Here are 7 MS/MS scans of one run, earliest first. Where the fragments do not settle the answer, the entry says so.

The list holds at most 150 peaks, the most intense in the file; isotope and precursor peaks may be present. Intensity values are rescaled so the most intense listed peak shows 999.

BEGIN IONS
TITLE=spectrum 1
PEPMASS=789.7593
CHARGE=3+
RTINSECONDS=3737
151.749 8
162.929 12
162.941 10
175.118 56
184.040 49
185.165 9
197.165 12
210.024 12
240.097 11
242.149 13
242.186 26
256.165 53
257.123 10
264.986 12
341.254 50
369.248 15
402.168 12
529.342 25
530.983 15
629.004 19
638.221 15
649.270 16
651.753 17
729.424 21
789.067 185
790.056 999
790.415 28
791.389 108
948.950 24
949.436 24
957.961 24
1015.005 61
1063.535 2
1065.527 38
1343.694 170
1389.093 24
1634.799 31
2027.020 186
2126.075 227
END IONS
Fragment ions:
- 175.118: y1 +R
- 529.342: y4 +ILQ
- 729.424: y6 +AE
- 1343.694: y11
- 2027.020: y17
- 2126.075: y18 +V
- 1063.535: y18^2
- 242.186: b2 +IK
- 341.254: b3 +V
- 948.950: y16-NH3^2
- 242.149: internal-LQ
- 257.123: internal-QQ
Best candidate: IKVLQQQADEAEERAEILQR
Match confidence: 90%
Mods: none; Precursor error: +0.3 ppm; Residues the ladder does not order: I1-K2, L4-D9, E10-R14, A15-E16, I17-Q19

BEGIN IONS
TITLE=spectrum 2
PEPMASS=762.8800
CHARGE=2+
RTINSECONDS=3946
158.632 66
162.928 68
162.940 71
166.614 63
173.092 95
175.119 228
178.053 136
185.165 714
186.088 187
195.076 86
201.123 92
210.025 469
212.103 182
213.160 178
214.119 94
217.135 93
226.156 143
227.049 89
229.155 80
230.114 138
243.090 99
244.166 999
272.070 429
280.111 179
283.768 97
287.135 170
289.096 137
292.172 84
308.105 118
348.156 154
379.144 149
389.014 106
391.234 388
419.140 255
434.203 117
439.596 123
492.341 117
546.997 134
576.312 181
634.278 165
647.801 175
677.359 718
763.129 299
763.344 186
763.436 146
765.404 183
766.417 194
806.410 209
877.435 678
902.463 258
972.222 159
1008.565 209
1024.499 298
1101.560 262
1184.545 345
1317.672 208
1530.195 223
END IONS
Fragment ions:
- 244.166: y2 +PK
- 391.234: y3 +F
- 576.312: y5 +GQ
- 677.359: y6 +T
- 806.410: y7 +E
- 877.435: y8 +A
- 1024.499: y9 +F
- 1184.545: y10 +C[+57.0215]
- 213.160: b2 +VI
- 226.156: y2-H2O
- 647.801: y11-H2O^2
- 185.165: a2
- 186.088: internal-GQ
- 280.111: internal-C[+57.0215]F-CO
- 287.135: internal-TGQ
- 289.096: internal-QC[+57.0215]
- 308.105: internal-C[+57.0215]F
- 348.156: internal-FAE
- 379.144: internal-C[+57.0215]FA
- 434.203: internal-TGQF
Best candidate: VIQC[+57.0215]FAETGQFPK
Match confidence: 99%
Mods: carbamidomethylation on C4; Precursor error: +0.8 ppm; Residues the ladder does not order: V1-I2, G9-Q10, P12-K13

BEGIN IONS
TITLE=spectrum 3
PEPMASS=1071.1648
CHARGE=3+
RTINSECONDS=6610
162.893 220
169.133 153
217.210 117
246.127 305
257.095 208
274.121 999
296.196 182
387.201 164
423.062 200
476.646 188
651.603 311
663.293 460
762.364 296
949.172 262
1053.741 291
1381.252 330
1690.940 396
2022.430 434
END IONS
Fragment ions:
- 663.293: y6
- 762.364: y7 +V
- 274.121: b2 +LC[+57.0215]
- 387.201: b3 +L
- 246.127: a2
Best candidate: LC[+57.0215]LYTAC[+57.0215]AGIRPESC[+57.0215]LPVC[+57.0215]IDVGTDNEK
Match confidence: 60%
Not ruled out: anything else (confidence 40%)

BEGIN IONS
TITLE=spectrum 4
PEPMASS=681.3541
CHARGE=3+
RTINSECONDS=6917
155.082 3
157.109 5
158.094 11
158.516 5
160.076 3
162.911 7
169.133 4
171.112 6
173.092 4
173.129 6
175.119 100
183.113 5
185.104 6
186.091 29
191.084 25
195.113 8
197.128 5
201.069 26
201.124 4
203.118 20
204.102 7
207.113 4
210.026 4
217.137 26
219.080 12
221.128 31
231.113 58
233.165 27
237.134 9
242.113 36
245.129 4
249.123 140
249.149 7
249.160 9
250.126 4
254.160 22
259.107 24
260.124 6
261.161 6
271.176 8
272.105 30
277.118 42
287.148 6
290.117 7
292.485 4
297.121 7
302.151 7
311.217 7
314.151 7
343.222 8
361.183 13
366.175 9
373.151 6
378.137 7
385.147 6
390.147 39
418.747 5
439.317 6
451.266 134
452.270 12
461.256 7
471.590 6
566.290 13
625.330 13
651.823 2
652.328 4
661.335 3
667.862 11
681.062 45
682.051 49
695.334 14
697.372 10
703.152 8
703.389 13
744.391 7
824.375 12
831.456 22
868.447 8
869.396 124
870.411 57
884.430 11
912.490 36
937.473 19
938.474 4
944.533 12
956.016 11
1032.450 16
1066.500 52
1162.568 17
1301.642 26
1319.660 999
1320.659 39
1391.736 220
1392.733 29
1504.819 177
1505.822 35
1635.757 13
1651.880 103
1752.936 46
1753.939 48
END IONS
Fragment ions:
- 175.119: y1 +R
- 667.862: y11^2
- 1391.736: y12 +G
- 1504.819: y13 +I
- 1651.880: y14 +F
- 1752.936: y15 +T
- 912.490: y16^2 +A
- 219.080: b2 +MS
- 290.117: b3 +A
- 157.109: y1-H2O
- 158.094: y1-NH3
- 461.256: y3-NH3
- 703.389: y5-NH3
- 944.533: y7-NH3
- 201.069: b2-H2O
- 272.105: b3-H2O
- 373.151: b4-H2O
- 191.084: a2
- 242.113: internal-SAT-H2O
- 260.124: internal-SAT
- 1392.733: y12 isotope
- 1505.822: y13 isotope
- 1753.939: y15 isotope
Best candidate: MSATFIGNSTAIQELFRR
Match confidence: 90%
Mods: none; Precursor error: -0.5 ppm; Residues the ladder does not order: M1-S2, N8-R17
Looks chimeric with: EFMISDPRELEEDYLR (3+, m/z 681.32): b2 277.118, y3 451.266, y4 566.290, y5 695.334, y6 824.375, y8 1066.500, y10 1319.660

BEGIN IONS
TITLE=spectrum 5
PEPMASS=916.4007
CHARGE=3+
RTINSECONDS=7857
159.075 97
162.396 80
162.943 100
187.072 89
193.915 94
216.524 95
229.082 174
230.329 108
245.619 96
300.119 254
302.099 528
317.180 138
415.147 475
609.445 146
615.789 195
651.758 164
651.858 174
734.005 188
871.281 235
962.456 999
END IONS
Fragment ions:
- 962.456: y8
- 229.082: b2 +[+42.0106]-AD
- 300.119: b3 +A
- 415.147: b4 +D
- 159.075: internal-TG
- 187.072: internal-DA
- 302.099: internal-DAD
Best candidate: [+42.0106]-ADADLDFTTGDAGASATYPMQC[+57.0215]SALR
Match confidence: 60%
Not ruled out: anything else (confidence 40%)

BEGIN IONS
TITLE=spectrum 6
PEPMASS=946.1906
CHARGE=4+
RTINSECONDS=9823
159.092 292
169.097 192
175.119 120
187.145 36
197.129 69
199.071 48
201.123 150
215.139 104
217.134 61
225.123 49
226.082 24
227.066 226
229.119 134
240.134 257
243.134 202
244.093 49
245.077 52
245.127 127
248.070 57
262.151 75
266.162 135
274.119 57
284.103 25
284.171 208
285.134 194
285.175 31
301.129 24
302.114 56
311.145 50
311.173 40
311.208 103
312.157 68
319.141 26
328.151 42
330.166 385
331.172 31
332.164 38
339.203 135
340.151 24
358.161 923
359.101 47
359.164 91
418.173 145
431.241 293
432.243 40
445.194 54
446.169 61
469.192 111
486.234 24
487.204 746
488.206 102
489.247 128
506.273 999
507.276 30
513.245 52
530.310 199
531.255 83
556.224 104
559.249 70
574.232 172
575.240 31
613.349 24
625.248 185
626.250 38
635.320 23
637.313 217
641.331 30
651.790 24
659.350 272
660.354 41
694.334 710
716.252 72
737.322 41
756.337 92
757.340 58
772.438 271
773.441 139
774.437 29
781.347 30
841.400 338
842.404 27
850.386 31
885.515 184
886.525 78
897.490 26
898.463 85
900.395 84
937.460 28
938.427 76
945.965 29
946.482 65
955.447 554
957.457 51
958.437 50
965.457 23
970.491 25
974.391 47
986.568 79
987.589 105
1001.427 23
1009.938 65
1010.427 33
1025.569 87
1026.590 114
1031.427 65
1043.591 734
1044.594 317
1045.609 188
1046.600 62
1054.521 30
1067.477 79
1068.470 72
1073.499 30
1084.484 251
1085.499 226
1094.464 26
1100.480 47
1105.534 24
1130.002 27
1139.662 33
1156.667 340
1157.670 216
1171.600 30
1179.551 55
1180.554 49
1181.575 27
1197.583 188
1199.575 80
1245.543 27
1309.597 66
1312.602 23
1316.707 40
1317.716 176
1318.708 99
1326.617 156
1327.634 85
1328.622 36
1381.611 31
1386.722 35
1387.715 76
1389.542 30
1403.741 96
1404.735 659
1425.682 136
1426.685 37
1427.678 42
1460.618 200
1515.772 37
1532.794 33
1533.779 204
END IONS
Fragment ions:
- 175.119: y1 +R
- 262.151: y2 +S
- 506.273: y4 +PF
- 637.313: y5 +M
- 694.334: y6 +G
- 841.400: y7 +F
- 955.447: y8 +N
- 1084.484: y9 +E
- 1197.583: y10 +L
- 1326.617: y11 +E
- 1425.682: y12 +V
- 1312.602: y23^2
- 446.169: b4
- 559.249: b5 +L
- 974.391: b9
- 1009.938: b18^2
- 245.127: y2-NH3
- 489.247: y4-NH3
- 938.427: y8-NH3
- 1067.477: y9-NH3
- 1179.551: y10-H2O
- 1309.597: y11-NH3
- 1001.427: b18-NH3^2
- 418.173: a4
- 531.255: a5
- 240.134: internal-APA
- 311.173: internal-APAA
- 319.141: internal-NFG
- 339.203: internal-PAAV
- 159.092: Imm-W
- 507.276: y4 isotope
- 842.404: y7 isotope
- 1180.554: y10-H2O isotope
- 1426.685: y12 isotope
- 1427.678: y12 2nd isotope
Best candidate: GSDWLGDQDAIHYMTEQAPAAVVELENFGMPFSR
Match confidence: 90%
Mods: none; Precursor error: +3.8 ppm; Residues the ladder does not order: G1-W4, G6-D9, A10-I11, H12-A18, P19-V22, P31-F32

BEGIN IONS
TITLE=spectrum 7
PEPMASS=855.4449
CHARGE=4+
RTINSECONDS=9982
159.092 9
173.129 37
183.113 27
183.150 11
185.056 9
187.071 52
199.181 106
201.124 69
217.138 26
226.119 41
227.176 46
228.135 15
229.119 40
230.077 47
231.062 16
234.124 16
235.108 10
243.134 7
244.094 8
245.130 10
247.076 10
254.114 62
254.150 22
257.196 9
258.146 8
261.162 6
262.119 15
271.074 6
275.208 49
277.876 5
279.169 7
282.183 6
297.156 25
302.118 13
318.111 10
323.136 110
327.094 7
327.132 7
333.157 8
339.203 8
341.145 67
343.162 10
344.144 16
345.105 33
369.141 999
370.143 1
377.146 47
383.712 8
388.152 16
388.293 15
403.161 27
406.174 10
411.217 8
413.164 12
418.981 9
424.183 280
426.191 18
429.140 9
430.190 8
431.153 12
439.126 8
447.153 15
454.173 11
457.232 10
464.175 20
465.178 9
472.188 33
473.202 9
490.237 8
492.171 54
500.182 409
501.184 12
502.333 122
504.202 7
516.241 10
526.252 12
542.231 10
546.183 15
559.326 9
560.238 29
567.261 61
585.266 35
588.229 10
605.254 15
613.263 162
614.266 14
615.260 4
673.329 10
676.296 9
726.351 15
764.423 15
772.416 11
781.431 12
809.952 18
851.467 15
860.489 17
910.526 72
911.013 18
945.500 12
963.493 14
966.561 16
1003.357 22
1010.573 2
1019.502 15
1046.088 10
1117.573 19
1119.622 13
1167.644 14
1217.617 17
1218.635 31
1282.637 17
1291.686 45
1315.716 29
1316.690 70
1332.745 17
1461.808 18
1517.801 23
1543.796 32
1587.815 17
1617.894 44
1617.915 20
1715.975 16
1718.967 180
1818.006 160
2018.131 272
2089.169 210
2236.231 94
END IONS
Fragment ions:
- 275.208: y2 +KK
- 388.293: y3 +L
- 502.333: y4 +N
- 764.423: y6 +FD
- 1461.808: y12
- 1617.894: y14 +GV
- 1818.006: y16 +VT
- 2018.131: y18 +SI
- 2089.169: y19 +A
- 2236.231: y20 +F
- 254.114: b3 +[-17.0265]-QAA
- 369.141: b4 +D
- 500.182: b5 +M
- 613.263: b6 +I
- 726.351: b7 +L
- 257.196: y2-H2O
- 860.489: y7-NH3
- 851.467: y15-NH3^2
- 226.119: a3
- 341.145: a4
- 472.188: a5
- 585.266: a6
- 173.129: internal-SI-CO
- 183.113: internal-SI-H2O
- 187.071: internal-AD
- 199.181: internal-IL-CO
- 201.124: internal-SI
- 217.138: internal-MI-CO
- 227.176: internal-IL
- 228.135: internal-NL
- 229.119: internal-LD
- 230.077: internal-DN
- 231.062: internal-DD
- 234.124: internal-NF-CO
- 245.130: internal-MI
- 247.076: internal-DM
- 258.146: internal-VTG
- 261.162: internal-IF
- 262.119: internal-NF
- 318.111: internal-ADM
- 333.157: internal-NFA
- 343.162: internal-DNL
- 344.144: internal-LDD
- 345.105: internal-DDN
- 377.146: internal-DNF
- 457.232: internal-LLDD
- 492.171: internal-DDNF
- 370.143: b4 isotope
- 501.184: b5 isotope
- 614.266: b6 isotope
Best candidate: [-17.0265]-QAADMILLDDNFASIVTGVEEGRLIFDNLKK
Match confidence: 99%
Mods: cyclisation to pyroglutamate on the N-terminus; Precursor error: +0.4 ppm; Residues the ladder does not order: Q1-A3, L8-N11, S14-I15, V16-T17, G18-V19, E20-I25, F26-D27

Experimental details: Tissue lysis, acetone precipitation, reduction and alkylation, trypsin digestion, ZipTip C18 cleanup; nano-LC on a 50 cm PepMap C18 column with a Q Exactive, data-dependent top-10 HCD, label-free quantification. Sample details: organism: Carassius carassius. Protein digestion was performed with trypsin. Run on Q Exactive.